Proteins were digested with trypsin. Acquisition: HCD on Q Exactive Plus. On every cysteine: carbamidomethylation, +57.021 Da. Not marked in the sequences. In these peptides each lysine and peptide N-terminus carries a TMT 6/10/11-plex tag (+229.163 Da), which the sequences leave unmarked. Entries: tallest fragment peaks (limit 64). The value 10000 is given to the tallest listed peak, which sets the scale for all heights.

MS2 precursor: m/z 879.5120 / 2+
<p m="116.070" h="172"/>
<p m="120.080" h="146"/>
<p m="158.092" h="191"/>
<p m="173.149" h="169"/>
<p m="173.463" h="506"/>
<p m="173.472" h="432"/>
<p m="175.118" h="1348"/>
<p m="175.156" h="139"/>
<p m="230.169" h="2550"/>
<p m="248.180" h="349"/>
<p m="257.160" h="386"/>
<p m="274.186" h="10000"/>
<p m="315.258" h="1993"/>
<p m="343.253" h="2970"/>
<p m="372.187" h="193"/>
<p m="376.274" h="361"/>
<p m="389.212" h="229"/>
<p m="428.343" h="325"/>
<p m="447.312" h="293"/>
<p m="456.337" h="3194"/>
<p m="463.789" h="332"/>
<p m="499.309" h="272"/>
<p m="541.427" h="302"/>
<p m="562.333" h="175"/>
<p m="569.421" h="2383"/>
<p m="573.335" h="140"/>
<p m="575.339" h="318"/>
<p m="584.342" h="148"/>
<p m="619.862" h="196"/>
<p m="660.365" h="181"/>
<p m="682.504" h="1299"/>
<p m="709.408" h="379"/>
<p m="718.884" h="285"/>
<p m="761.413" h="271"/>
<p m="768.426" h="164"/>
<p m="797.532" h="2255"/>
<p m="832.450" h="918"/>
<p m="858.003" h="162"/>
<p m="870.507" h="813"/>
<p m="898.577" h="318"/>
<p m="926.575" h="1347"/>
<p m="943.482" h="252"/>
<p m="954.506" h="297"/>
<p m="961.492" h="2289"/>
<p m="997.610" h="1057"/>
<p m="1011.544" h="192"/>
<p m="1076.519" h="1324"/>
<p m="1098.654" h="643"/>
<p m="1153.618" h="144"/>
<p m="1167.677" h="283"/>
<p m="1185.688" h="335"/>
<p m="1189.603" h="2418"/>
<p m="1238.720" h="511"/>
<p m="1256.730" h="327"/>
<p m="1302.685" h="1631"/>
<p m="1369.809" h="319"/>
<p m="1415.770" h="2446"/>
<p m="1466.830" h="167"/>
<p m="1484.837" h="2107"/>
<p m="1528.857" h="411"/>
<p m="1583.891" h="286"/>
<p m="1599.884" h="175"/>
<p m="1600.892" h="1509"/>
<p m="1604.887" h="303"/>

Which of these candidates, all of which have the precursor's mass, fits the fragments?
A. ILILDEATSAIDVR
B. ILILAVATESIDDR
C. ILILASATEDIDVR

The answer is ILILDEATSAIDVR, option A. Per candidate, the matched b and y ions number 25 for A, 10 for B and 15 for C.

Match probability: 99%
Ion assignments:
ion	m/z
y2	274.19
b2	456.34
b1	343.25
whole tag	230.17
y13	1415.77
y11	1189.60
b3	569.42
y9	961.49
b5	797.53
b12	1484.84
a1	315.26
y12	1302.69
y1	175.12
b6	926.58
y10	1076.52
b4	682.50
b7	997.61
y8	832.45
parent-H2O^2+	870.51
b8	1098.65
b10-H2O	1238.72
y2-NH3	257.16
b9	1185.69
b10	1256.73
a2	428.34
b11	1369.81
a6	898.58
a3	541.43
b13	1583.89
b9-H2O	1167.68
y7	761.41
y9-H2O	943.48
y3	389.21
y3-NH3	372.19
y1-NH3	158.09
y6	660.37
b12-H2O	1466.83
y5	573.34